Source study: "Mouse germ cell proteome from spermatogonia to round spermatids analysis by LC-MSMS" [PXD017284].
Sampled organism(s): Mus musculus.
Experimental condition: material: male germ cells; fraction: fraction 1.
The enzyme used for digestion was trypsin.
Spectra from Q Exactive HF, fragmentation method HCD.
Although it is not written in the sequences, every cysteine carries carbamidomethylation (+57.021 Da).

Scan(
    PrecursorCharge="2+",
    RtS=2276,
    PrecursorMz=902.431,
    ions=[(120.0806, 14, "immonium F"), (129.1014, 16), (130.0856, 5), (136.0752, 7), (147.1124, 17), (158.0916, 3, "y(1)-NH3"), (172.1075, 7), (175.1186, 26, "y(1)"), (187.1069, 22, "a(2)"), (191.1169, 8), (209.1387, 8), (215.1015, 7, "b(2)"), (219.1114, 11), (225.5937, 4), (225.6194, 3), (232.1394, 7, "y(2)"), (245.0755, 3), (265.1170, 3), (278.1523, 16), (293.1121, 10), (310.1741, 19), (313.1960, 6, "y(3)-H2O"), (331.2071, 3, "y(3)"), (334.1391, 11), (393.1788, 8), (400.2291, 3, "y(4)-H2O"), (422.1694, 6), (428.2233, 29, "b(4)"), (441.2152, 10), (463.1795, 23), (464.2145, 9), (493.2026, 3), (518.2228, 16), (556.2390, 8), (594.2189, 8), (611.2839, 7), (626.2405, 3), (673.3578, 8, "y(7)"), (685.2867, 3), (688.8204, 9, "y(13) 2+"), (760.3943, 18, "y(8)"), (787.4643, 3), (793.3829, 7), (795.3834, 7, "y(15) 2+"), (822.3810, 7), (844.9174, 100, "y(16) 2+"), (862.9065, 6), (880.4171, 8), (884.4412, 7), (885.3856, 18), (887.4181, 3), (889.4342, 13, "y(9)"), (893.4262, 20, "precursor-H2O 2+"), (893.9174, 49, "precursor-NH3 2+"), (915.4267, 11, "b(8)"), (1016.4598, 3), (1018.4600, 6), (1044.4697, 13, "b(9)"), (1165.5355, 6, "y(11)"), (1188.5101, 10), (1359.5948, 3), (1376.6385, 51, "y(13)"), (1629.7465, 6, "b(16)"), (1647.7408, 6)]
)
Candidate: DVGRPNFEESGPTSVGR, probability 99%
Elemental formula: C75H118N24O28 | Cleavages seen: 10 of 16 | From protein: GRB10-interacting GYF protein 2 (Gigyf2, Q6Y7W8) | Species: Mus musculus | Order taken from the database: G3-R4, P5-N6, F7-E8, G11-S14